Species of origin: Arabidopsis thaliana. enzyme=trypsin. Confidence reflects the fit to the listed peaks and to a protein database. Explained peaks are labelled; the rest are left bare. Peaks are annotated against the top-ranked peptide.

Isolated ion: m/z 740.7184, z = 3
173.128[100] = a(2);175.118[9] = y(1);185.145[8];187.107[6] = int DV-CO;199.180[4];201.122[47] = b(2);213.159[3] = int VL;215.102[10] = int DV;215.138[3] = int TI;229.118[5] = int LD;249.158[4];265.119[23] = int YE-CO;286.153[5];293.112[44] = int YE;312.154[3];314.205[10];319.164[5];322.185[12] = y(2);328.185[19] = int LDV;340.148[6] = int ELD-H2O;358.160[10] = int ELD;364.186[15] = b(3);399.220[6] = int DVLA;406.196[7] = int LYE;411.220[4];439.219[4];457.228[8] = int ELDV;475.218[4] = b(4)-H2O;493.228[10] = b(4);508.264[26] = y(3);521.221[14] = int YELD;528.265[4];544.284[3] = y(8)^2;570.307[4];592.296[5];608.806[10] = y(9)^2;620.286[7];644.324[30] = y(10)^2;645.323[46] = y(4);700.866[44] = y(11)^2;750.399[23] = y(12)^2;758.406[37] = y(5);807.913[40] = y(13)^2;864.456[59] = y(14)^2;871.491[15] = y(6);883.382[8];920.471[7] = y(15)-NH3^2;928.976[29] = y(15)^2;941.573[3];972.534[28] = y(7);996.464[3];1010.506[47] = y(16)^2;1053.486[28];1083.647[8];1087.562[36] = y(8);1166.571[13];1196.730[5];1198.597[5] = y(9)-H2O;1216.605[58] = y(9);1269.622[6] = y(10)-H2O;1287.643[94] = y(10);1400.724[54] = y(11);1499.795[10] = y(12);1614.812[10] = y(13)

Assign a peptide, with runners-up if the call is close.
1. SLYELDVLAEDTILHWFR | 99%
Another precursor seems to contribute: TVLLGIDDMDIFK (2+, m/z 740.39): b(3) 314.205; y(7) 883.382; y(8) 996.464; y(9) 1053.486; y(10) 1166.571